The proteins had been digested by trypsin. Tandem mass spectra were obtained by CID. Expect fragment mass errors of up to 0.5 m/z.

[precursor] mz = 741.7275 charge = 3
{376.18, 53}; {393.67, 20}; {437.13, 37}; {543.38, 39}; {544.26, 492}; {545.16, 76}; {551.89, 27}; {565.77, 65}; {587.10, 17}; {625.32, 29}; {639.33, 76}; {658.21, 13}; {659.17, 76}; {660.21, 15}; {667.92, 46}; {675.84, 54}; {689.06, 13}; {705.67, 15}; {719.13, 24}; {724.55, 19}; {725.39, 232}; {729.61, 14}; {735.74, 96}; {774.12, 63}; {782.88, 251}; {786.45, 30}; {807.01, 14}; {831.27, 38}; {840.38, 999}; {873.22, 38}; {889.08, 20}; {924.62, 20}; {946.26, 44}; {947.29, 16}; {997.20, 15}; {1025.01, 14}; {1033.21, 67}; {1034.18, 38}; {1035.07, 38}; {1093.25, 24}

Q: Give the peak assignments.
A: b(11)++ (840.38); y(3) (544.26); b(10)++ (782.88); b(9)++ (725.39); p-H2O+++ (735.74); y(4) (659.17); b(7)++ (639.33); y(3) isotope (545.16); b(6)++ (565.77); y(10)++ (675.84); y(1) (376.18); b(8)++ (667.92); y(7) (946.26); b(11)-H2O++ (831.27); b(4) (873.22); b(4)++ (437.13); b(3) (786.45); y(8) (1093.25); y(11)++ (719.13); b(3)++ (393.67); y(7) isotope (947.29); y(4) isotope (660.21)

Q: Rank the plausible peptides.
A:
1) (tmt)-K(tmt)AQSPC(cam)FGDDDPAK(tmt) (firm, 99%)

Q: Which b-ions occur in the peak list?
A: b3, b4, b6, b7, b8, b9, b10 and b11.

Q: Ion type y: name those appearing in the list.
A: y1, y3, y4, y7, y8, y10 and y11.

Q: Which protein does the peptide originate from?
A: Secernin-1 (Scrn1, Q9CZC8), residues 319 to 332.

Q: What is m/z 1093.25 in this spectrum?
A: At m/z 1093.25: y(8), corresponding to the last 8 residues (FGDDDPAK), charge 1+.